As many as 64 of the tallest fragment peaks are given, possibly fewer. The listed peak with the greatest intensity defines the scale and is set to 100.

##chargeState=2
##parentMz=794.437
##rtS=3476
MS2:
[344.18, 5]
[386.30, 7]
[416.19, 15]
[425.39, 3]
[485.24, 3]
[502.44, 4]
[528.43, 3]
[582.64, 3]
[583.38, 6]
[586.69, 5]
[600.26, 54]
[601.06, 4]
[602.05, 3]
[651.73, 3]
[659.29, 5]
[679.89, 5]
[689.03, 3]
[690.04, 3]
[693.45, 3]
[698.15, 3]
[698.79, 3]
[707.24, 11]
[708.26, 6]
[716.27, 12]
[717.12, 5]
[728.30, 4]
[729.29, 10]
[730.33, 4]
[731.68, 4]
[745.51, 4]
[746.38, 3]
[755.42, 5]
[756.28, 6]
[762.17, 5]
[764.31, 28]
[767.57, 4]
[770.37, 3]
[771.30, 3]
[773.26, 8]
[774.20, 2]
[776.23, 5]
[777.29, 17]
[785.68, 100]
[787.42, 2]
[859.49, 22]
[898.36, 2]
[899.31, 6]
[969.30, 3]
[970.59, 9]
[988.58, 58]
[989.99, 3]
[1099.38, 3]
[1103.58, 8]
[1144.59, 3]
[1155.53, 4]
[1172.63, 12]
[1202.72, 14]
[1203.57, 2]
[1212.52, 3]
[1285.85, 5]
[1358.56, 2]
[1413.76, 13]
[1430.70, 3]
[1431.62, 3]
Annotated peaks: b1 386.30 | y3 416.19 | b3-NH3 583.38 | b3 600.26 | y6 659.29 | y7-H2O 728.30 | b4 or y7-NH3 729.29 | precursor-H2O^2 785.68 | y8 859.49 | y9-H2O 970.59 | y9 988.58 | y10 1103.58 | a9 1144.59 | b9-NH3 1155.53 | b9 1172.63 | y11 1202.72 | y11 isotope 1203.57 | b10 1285.85 | b11 1413.76
Candidate: (+229.16)-RVDELSGGELQR
Confidence in the match: 0.99
Modified residues: a TMT 6/10/11-plex tag on the N-terminus
Elemental formula: C63[13C]4H115N20[15N]O23
Theoretical neutral mass: 1586.8579 Da
Matched intensity: 61%
Cleavages seen: 8 of 11
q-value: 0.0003
Protein match: ATP-binding cassette sub-family E member 1 (PAPYR_11696, A0ABQ8U5P2)
Position in protein: 232-243
Taxon: Paratrimastix pyriformis
Observed mass: 1586.859 Da

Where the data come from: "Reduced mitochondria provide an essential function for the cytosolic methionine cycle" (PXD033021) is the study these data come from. Sample source (organism): Paratrimastix pyriformis. Sample conditions: material: cells; tmt channels: differential centrifugation subcellular fractions (LOPIT). The digestion used trypsin. Instrument and fragmentation method: Orbitrap Fusion, CID. Low-resolution MS/MS; allow 0.5 m/z on fragment masses.